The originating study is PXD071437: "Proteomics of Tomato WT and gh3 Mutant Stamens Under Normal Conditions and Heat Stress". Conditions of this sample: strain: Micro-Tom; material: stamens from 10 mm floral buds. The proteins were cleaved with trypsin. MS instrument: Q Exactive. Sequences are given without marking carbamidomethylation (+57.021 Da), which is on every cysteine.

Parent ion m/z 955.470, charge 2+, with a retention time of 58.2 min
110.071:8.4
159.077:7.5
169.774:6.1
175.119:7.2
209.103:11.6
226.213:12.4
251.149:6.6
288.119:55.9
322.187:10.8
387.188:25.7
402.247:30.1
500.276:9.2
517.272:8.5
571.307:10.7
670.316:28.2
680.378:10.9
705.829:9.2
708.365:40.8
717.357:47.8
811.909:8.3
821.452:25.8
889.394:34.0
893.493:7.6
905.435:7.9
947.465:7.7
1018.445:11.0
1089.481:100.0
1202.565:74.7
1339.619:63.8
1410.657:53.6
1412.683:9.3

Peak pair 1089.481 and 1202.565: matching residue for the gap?
With a residue mass of 113.084, leucine or isoleucine (L/I) matches the gap of 113.084.

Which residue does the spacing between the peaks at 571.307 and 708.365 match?
The gap equals 137.058 and corresponds to histidine (H), which has a residue mass of 137.059.

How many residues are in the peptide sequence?
It contains 18 residues.

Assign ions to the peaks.
110.071 [immonium H]; 159.077 [b2]; 175.119 [y1]; 209.103 [AH internal]; 251.149 [HI internal]; 288.119 [b3]; 322.187 [IAH internal]; 387.188 [b4]; 402.247 [y3]; 500.276 [b5]; 517.272 [y4]; 571.307 [b6]; 670.316 [y12++]; 680.378 [a7]; 705.829 [y13++]; 708.365 [b7]; 717.357 [y6]; 811.909 [y15++]; 821.452 [b8]; 889.394 [y8]; 1018.445 [y9]; 1089.481 [y10]; 1202.565 [y11]; 1339.619 [y12]; 1410.657 [y13]

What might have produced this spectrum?
TGEVIAHIAEGDAEDINR
ID confidence: 0.99

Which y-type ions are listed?
y1, y3, y4, y6, y8, y9, y10, y11, y12, y13 and y15.